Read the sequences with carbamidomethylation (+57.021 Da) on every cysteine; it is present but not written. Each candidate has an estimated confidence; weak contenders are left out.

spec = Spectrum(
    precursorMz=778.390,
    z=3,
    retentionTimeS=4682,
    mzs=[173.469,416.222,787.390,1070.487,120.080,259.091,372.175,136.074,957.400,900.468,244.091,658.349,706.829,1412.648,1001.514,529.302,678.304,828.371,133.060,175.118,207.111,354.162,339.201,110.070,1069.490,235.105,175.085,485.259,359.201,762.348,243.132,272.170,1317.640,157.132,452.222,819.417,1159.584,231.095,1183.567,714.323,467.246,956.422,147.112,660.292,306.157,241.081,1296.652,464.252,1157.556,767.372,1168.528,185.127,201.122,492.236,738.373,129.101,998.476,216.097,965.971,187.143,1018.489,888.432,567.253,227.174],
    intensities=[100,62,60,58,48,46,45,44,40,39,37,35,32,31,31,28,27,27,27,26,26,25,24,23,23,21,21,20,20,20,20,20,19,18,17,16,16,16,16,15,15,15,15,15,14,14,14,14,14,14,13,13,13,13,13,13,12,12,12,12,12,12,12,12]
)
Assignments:
y1 +R	175.118
y2 +P	272.170
y3 +S	359.201
y4 +G	416.222
y5 +L	529.302
y6 +E	658.349
y7 +E	787.390
y8 +L	900.468
y9 +T	1001.514
y11 +GT	1159.584
y13 +GT	1317.640
b2 +YA	235.105
b5 +SGL	492.236
b7 +GE	678.304
b9 +PL	888.432
y16-18^2+	819.417
b7-18	660.292
b10-18	998.476
a2	207.111
ASG internal	216.097
PLQ internal	339.201
imm. Y	136.074
ID: YASGLGEPLQGTGTTLEELGSPR
ID confidence: 99%
Mods: none
Elemental formula: C100H161N27O37
Cleavages seen: 15 of 22
Order not fixed by the main ion series: Y1-A2, S3-L5, G6-E7, P8-L9, G11-T12, G13-T14
Likely co-fragmented peptide: EELLLENFNNYR, charge 2, m/z 777.38; its peaks: b2 259.091, b3 372.175, y3 452.222, b4 485.259, y8 1069.490

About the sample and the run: The biological source of the sample is Labeo rohita. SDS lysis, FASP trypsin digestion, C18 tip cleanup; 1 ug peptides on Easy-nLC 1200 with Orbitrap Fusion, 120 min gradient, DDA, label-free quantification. Recorded for this sample: material: intestine tissue; treatment: vehicle (PBS injection); time: 48 hours post infection. Cleavage enzyme: trypsin. Data were collected with HCD fragmentation on Orbitrap Fusion.